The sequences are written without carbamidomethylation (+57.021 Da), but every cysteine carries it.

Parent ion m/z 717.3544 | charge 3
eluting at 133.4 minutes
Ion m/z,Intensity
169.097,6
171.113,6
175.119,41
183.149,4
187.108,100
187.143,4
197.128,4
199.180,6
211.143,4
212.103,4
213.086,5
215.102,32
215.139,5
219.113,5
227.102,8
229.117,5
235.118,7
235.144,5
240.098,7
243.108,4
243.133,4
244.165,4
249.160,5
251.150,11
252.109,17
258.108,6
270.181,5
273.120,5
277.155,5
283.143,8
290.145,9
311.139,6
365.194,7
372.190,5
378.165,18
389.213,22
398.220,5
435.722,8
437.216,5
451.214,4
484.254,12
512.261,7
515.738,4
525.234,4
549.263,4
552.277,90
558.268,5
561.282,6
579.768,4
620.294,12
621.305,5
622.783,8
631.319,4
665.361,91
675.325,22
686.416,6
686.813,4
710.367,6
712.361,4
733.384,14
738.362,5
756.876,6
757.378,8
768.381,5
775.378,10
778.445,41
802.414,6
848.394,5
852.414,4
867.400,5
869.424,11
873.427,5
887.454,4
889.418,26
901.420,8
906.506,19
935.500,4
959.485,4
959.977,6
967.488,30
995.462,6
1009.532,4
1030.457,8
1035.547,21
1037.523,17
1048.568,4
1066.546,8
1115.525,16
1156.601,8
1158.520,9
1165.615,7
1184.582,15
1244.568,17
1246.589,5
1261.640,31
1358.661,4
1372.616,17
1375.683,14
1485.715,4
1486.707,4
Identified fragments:
m/z 175.119: y1
m/z 187.108: a2
m/z 212.103: internal NP
m/z 215.102: b2
m/z 227.102: internal PE
m/z 240.098: internal EQ-H2O
m/z 249.160: internal LY-CO
m/z 251.150: internal LH
m/z 252.109: internal HN
m/z 258.108: internal EQ
m/z 273.120: y2-NH3
m/z 277.155: internal LY
m/z 283.143: internal YF-CO
m/z 290.145: y2
m/z 311.139: internal YF
m/z 365.194: internal LHN
m/z 372.190: y3-NH3
m/z 378.165: b3
m/z 389.213: y3
m/z 398.220: internal FLH
m/z 512.261: internal FLHN
m/z 525.234: b4
m/z 552.277: y4
m/z 561.282: internal YFLH
m/z 622.783: b10 2+
m/z 631.319: y10 2+
m/z 665.361: y5
m/z 686.813: b11 2+
m/z 710.367: internal PEEQLL
m/z 756.876: y12 2+
m/z 757.378: y12 2+ iso1
m/z 775.378: b6
m/z 778.445: y6
m/z 889.418: b7
m/z 906.506: y7
m/z 959.485: y15-H2O 2+
m/z 959.977: y15-NH3 2+
m/z 1035.547: y8
m/z 1115.525: b9
m/z 1244.568: b10
m/z 1261.640: y10
m/z 1358.661: y11-NH3
m/z 1372.616: b11
m/z 1375.683: y11
First choice: DVYFLHNPEEQLLYVDR
Confidence: firm
Runners-up: -
Error: -3.1 ppm | Bonds covered: 14 of 16 | Organism: Aquifex aeolicus | Neutral mass: 2149.041 Da

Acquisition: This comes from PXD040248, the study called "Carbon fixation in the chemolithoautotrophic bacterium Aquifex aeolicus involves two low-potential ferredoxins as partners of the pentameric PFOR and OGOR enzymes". The sample material stems from Aquifex aeolicus. Recorded for this sample: strain: VF5; material: cells; medium: SME mineral medium with thiosulfate under H2/CO2; time: late exponential phase; extract: total protein extract (5% SDS), S-Trap digestion. Proteins were subjected to digestion with trypsin. MS/MS on Q Exactive, fragmentation by HCD.